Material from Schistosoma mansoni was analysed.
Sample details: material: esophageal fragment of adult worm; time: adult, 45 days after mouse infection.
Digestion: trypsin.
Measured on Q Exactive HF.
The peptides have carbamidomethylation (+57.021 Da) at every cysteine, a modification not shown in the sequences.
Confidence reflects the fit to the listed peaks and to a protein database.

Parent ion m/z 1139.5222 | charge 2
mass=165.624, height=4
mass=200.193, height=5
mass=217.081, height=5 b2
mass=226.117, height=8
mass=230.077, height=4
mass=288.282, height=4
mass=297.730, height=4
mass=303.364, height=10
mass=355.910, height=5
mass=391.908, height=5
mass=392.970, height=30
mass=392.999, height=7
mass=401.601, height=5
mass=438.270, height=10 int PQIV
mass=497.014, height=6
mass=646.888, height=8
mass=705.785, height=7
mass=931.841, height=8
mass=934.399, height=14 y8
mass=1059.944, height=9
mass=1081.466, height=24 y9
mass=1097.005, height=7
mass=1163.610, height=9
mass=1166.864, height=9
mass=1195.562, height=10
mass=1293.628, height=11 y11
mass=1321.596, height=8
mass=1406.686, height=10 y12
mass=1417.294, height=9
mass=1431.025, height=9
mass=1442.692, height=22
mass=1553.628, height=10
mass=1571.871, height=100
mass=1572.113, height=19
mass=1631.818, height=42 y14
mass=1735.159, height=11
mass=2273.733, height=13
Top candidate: SEEDWPQIVIFPEGTCTNR, 90%
Modified residues: only the fixed ones
Calculated mass: 2277.0372 Da
Precursor mass error: -3.2 ppm
Cleavages seen: 6 of 18
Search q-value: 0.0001
Order taken from the database: S1-E2, E3-W5, P6-Q7, V9-I10, P12-R19